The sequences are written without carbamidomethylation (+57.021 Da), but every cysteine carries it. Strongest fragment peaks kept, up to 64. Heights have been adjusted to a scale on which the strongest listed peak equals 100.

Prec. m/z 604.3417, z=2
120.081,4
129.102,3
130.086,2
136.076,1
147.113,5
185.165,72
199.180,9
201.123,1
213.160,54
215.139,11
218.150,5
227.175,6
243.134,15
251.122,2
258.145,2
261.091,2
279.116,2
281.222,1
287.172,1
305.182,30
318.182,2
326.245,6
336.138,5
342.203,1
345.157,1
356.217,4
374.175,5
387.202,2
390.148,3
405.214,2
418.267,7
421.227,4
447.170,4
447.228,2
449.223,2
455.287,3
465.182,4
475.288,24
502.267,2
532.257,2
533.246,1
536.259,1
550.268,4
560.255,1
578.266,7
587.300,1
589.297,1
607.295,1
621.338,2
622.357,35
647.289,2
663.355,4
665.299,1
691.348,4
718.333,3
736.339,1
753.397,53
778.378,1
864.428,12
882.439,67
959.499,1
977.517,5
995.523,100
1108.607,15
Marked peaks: 147.113 (y(1)); 218.150 (y(2)); 305.182 (y(3)); 418.267 (y(4)); 475.288 (y(5)); 622.357 (y(6)); 753.397 (y(7)); 882.439 (y(8)); 995.523 (y(9)); 1108.607 (y(10)); 213.160 (b(2)); 326.245 (b(3)); 455.287 (b(4)); 129.102 (y(1)-H2O); 130.086 (y(1)-NH3); 201.123 (y(2)-NH3); 287.172 (y(3)-H2O); 864.428 (y(8)-H2O); 977.517 (y(9)-H2O); 185.165 (a(2)); 199.180 (internal LL-CO); 215.139 (internal LE-CO); 227.175 (internal LL); 243.134 (internal LE); 251.122 (internal MF-CO); 258.145 (internal GIS); 261.091 (internal EM); 279.116 (internal MF); 318.182 (internal FGI); 336.138 (internal MFG); 356.217 (internal LLE); 374.175 (internal LEM); 405.214 (internal FGIS); 449.223 (internal MFGI); 465.182 (internal EMFG); 120.081 (imm F)
Hits: {"VLLEMFGISAK": 0.99}
Calculated monoisotopic mass: 1206.6682 Da; Intensity explained: 90%; Bond coverage: 10 of 10; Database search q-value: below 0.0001; Protein match: transketolase (g.28438, A0A1B6FLZ4); Order not fixed by the main ion series: none

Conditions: Sample conditions: organism: Cuerna striata; material: spermatostyles (pooled from several males); extract: SDS-PAGE gel slice, in-gel tryptic digest; fraction: gel slice 2. The protease used was trypsin. Acquisition was done on Orbitrap Fusion Lumos.